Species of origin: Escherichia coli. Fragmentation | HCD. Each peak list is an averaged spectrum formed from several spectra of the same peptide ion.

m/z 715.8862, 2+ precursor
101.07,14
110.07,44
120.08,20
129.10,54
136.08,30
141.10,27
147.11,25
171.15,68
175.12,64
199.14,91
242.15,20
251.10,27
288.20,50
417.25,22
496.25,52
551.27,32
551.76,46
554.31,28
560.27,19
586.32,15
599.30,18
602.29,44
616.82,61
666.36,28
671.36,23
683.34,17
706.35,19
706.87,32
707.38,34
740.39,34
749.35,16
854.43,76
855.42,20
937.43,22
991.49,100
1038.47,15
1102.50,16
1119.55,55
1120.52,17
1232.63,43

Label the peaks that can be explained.
- 175.12: y1 +R
- 288.20: y2 +L
- 417.25: y3 +E
- 554.31: y4 +H
- 740.39: y5 +W
- 854.43: y6 +N
- 991.49: y7 +H
- 496.25: y7(2+)
- 1119.55: y8 +Q
- 560.27: y8(2+)
- 1232.63: y9 +I
- 616.82: y9(2+)
- 666.36: y10(2+) +V
- 199.14: b2 +VV
- 551.27: y8-H2O(2+)
- 551.76: y8-NH3(2+)
- 171.15: a2
- 707.38: parent-NH3(2+)
- 242.15: int. IQ
- 101.07: imm Q
- 110.07: imm H
- 855.42: y6+i

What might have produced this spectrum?
VVIQHNWHELR (99%)

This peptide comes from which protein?
L-aspartate oxidase (nadB, P10902), residues 434 to 444.

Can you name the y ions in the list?
y1, y2, y3, y4, y5, y6, y7, y8, y9 and y10.

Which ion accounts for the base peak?
Ion y7 is the peak at m/z 991.49: the last 7 residues (HNWHELR), charge 1+.

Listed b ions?
b2.